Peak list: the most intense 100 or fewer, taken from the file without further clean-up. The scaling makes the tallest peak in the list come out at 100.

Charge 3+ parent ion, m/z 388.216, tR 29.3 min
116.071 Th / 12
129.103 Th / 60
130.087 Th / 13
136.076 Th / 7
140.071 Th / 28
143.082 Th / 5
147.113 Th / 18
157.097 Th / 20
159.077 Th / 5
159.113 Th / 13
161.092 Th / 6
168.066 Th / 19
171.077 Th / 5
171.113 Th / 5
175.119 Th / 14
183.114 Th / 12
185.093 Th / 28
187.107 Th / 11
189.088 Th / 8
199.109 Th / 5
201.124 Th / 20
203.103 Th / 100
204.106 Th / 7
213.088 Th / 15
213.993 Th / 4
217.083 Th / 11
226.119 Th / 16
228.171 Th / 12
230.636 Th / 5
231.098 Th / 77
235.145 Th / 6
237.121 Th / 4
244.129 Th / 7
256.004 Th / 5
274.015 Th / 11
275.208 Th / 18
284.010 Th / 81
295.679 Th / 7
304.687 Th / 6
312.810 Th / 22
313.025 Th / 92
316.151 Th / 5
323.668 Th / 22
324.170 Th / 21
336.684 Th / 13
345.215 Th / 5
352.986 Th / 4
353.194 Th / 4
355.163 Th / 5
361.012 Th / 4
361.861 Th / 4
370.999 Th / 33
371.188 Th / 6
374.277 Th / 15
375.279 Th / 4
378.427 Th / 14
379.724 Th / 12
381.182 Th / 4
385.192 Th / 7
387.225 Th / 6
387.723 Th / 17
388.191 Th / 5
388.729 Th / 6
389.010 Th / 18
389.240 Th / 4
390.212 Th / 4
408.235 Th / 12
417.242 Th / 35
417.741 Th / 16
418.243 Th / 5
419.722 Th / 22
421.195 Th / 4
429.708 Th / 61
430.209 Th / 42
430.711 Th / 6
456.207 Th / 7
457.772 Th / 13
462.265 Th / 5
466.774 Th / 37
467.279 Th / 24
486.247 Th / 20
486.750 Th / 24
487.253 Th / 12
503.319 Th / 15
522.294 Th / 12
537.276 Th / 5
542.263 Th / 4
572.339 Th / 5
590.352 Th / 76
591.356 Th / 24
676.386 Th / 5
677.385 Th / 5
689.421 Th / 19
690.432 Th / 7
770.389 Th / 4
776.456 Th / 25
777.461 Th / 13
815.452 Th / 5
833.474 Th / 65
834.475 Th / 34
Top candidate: TEVGSVSEVKK
Probability: 0.99
PTMs: none
Chemical formula: C49H87N13O19
Matched intensity: 51%
Backbone bonds with an ion: 9 of 10
From protein: Band 4.1-like protein 2 (EPB41L2, O43491)
Organism: Homo sapiens
Measured neutral mass: 1161.626 Da
Interpreted peaks:
ion	m/z
y1+	147.113
y2+	275.208
y3+	374.277
y4+	503.319
y5+	590.352
y5++	295.679
y6+	689.421
y6++	345.215
y7+	776.456
y8+	833.474
y8++	417.242
y9++	466.774
b2+	231.098
y1-H2O+	129.103
y1-NH3+	130.087
y5-H2O+	572.339
y7-H2O++	379.724
y8-H2O++	408.235
y9-H2O++	457.772
y10-H2O++	522.294
b2-H2O+	213.088
b5-H2O+	456.207
a2+	203.103
VG internal	157.097
SV-CO internal	159.113
SV internal	187.107
SE-CO internal	189.088
SE internal	217.083
VGS-H2O internal	226.119
VK internal	228.171
VGS internal	244.129
VSE internal	316.151
a2+ M+1	204.106
y3+ M+1	375.279
y8++ M+1	417.741
y8++ M+2	418.243
y9++ M+1	467.279
y5+ M+1	591.356
y7+ M+1	777.461
y8+ M+1	834.475

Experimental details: Organism(s): Homo sapiens. Fragmentation method: HCD.